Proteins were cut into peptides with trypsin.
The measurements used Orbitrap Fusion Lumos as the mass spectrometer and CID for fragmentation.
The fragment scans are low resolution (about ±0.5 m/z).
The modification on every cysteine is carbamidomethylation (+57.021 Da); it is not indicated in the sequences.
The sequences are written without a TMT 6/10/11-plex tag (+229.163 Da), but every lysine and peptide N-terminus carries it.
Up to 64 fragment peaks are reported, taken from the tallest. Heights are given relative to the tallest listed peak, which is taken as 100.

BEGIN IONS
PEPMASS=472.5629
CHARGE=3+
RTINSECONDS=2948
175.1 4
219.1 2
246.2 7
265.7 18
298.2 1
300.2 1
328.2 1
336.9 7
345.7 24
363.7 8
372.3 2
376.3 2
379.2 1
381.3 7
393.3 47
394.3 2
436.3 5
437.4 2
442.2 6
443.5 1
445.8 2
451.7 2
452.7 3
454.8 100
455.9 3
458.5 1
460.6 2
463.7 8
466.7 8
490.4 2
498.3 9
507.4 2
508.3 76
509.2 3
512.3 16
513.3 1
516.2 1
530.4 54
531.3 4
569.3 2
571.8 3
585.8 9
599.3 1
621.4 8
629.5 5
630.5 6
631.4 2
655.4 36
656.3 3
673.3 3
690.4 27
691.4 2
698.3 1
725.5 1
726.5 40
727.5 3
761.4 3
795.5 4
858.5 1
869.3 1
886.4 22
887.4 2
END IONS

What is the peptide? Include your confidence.
  YDFACHFAR	99%

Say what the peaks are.
175.1	y(1)
246.2	y(2)
530.4	y(4)
265.7	y(4)++
690.4	y(5)
345.7	y(5)++
761.4	y(6)
381.3	y(6)++
454.8	y(7)++
508.3	b(2)
655.4	b(3)
726.5	b(4)
363.7	b(4)++
886.4	b(5)
585.8	b(7)++
621.4	b(8)++
376.3	y(3)-NH3
673.3	y(5)-NH3
393.3	y(3) or b(1)
512.3	y(8)++ or b(6)++
509.2	b(2) M+1
531.3	y(4) M+1
656.3	b(3) M+1
691.4	y(5) M+1
727.5	b(4) M+1
887.4	b(5) M+1

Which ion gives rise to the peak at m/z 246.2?
m/z 246.2 corresponds to y(2), i.e. the last 2 residues (AR), charge 1+.